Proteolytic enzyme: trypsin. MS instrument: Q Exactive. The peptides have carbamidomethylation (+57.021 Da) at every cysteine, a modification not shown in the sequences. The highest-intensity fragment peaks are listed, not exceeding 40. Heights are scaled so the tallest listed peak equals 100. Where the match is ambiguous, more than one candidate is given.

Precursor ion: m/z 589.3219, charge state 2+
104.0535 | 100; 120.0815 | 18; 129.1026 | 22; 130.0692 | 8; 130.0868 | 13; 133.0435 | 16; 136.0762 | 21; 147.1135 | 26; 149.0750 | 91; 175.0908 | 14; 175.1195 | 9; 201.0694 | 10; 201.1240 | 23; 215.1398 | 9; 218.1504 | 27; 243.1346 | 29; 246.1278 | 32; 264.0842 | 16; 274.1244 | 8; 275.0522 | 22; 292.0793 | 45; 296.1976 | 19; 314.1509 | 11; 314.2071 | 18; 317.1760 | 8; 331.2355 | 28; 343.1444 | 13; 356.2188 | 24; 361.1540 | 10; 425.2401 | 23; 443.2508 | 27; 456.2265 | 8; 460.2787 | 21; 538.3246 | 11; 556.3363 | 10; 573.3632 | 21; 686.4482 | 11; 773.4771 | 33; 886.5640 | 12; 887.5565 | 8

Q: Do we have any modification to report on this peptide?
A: No, none.

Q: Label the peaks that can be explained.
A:
104.05,immonium M
292.08,b_2
773.48,y_7
246.13,int. CL-CO
243.13,int. IE
331.24,y_3
218.15,y_2
443.25,y_4-NH3
147.11,y_1
356.22,int. IIE
201.12,y_2-NH3
129.10,y_1-H2O
573.36,y_5
460.28,y_4
314.21,y_3-NH3
264.08,a_2
133.04,immonium C(cam)
130.09,y_1-NH3
343.14,int. CLS-H2O
886.56,y_8
686.45,y_6
556.34,y_5-NH3
361.15,int. CLS
215.14,int. IE-CO
274.12,int. CL

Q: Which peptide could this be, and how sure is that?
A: MCLSIIELAK
Assignment confidence: 0.99
Runners-up: -

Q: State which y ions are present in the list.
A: y1, y2, y3, y4, y5, y6, y7 and y8.

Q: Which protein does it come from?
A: Peptidase T (pepT, A0A0B7GVF1, Treponema phagedenis), residues 399 to 408.